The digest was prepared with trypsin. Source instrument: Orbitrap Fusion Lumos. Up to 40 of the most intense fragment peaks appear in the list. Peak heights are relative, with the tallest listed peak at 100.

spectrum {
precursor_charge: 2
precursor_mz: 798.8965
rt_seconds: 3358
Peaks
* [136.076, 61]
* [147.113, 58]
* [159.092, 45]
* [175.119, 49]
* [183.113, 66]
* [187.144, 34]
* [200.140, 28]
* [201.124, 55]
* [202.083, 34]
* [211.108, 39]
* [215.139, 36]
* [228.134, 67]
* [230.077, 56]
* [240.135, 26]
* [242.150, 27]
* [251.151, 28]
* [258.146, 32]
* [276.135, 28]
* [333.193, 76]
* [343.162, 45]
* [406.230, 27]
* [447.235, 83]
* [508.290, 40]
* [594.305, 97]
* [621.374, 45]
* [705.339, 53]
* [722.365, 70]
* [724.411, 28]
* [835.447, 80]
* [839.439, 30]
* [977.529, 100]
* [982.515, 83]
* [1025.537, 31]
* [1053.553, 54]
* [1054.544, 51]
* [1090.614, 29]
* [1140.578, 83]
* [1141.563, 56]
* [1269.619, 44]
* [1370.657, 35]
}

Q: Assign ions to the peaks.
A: y1 +K = 147.113; y2 +W = 333.193; y3 +N = 447.235; y4 +F = 594.305; y5 +Q = 722.365; y6 +L = 835.447; y7 +F = 982.515; y8 +A = 1053.553; y9 +S = 1140.578; b2 +LN = 228.134; b3 +D = 343.162; y5-17 = 705.339; b2-17 = 211.108; a2 = 200.140; int(NS) = 202.083; int(ND) = 230.077; int(LQ) = 242.150; int(QF) = 276.135; imm. W = 159.092

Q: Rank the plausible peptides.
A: {"LNDNSAFLQFNWK": "99%"}

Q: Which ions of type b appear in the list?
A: b2 and b3.

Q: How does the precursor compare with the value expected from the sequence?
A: Referenced to the computed m/z of 798.8939, the error is +3.3 ppm.

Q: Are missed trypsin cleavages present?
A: Missed sites: 0.